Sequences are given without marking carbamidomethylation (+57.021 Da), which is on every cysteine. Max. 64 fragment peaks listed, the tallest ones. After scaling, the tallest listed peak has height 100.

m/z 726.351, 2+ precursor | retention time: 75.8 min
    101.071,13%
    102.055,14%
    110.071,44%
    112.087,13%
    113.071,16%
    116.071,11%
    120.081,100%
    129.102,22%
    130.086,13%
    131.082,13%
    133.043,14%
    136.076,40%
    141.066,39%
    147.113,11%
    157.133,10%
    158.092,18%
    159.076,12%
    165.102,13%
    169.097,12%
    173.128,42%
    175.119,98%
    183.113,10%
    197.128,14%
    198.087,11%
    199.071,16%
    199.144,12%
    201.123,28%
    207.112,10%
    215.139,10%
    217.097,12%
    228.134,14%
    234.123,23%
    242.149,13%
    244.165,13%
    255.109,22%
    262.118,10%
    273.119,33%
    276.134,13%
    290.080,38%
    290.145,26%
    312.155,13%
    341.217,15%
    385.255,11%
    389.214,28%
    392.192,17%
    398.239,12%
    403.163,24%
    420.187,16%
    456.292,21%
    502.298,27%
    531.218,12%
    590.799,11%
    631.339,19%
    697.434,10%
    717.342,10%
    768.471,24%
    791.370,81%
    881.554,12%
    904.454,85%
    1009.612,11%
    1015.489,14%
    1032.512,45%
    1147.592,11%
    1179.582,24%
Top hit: GTNFQLCEIVDR - 99%
PTMs: only the fixed ones | Intensity explained: 63% | Protein match: Isocitrate dehydrogenase [NADP] (Bma-idh-2, A0A0J9Y4Z7) | Protein's organism: Brugia malayi | Residues whose order the peaks leave open: G1-T2
Fragment ions:
m/z 175.119: y1
m/z 290.145: y2
m/z 389.214: y3
m/z 502.298: y4
m/z 631.339: y5
m/z 791.370: y6
m/z 904.454: y7
m/z 1032.512: y8
m/z 1179.582: y9
m/z 159.076: b2
m/z 273.119: b3
m/z 420.187: b4
m/z 158.092: y1-17
m/z 1015.489: y8-17
m/z 141.066: b2-18
m/z 255.109: b3-18
m/z 403.163: b4-17
m/z 531.218: b5-17
m/z 131.082: a2
m/z 392.192: a4
m/z 717.342: p-18^2+
m/z 234.123: internal-NF-28
m/z 242.149: internal-QL
m/z 262.118: internal-NF
m/z 276.134: internal-FQ
m/z 290.080: internal-CE
m/z 101.071: immonium Q
m/z 102.055: immonium E
m/z 112.087: immonium R-17
m/z 120.081: immonium F
m/z 133.043: immonium C(cam)

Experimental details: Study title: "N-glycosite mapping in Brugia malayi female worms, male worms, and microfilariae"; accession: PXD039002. Organism of origin: Brugia malayi. The sample: material: microfilariae; time: microfilariae; treatment: PNGase F deglycosylation in 18O water; extract: total tryptic peptides (no enrichment). Proteins were proteolysed with trypsin. Spectra from Q Exactive, fragmentation method HCD.